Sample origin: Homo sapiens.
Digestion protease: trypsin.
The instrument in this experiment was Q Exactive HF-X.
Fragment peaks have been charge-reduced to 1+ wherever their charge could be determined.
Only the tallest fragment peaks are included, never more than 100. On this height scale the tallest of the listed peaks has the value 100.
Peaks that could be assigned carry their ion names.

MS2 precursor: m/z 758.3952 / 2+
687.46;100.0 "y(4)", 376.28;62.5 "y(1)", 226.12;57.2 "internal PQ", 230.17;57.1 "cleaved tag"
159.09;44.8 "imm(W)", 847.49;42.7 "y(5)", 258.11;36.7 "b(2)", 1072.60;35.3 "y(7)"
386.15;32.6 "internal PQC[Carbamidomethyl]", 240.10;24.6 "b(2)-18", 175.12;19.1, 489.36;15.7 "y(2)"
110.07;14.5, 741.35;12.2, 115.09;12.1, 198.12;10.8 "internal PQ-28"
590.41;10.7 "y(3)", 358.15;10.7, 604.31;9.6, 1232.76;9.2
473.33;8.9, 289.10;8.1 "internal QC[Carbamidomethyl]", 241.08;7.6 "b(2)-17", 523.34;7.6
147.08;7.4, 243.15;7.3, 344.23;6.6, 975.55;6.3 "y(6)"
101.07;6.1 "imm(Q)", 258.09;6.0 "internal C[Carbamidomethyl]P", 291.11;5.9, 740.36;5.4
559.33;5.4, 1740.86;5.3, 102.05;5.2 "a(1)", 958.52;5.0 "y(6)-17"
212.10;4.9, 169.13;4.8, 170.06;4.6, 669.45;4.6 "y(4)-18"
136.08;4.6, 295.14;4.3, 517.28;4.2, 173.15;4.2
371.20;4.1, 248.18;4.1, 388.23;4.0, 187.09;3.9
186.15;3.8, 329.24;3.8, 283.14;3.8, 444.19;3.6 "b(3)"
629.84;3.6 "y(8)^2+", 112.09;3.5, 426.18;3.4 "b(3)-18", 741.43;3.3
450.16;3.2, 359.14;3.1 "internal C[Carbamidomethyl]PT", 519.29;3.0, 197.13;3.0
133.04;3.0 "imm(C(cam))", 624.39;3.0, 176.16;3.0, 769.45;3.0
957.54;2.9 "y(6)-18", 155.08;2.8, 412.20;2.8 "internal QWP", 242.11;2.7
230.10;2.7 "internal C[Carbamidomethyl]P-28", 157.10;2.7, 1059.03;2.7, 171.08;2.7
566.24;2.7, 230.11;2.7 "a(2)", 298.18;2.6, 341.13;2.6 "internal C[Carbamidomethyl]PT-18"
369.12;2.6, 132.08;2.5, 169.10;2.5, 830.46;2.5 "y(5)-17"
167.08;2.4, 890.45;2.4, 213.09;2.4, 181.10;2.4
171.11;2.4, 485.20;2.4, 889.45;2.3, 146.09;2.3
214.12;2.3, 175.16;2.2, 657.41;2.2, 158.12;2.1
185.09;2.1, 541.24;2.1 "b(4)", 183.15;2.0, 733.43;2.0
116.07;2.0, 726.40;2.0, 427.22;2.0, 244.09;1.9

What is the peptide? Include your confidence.
EQWPQC[Carbamidomethyl]PTIK[TMT6plex]
Reliability: 0.99
Close rivals: -

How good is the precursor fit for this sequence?
m/z (calc) = 758.3950; error = +0.3 ppm.

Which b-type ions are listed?
b2, b3 and b4.

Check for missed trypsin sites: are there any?
Zero missed sites.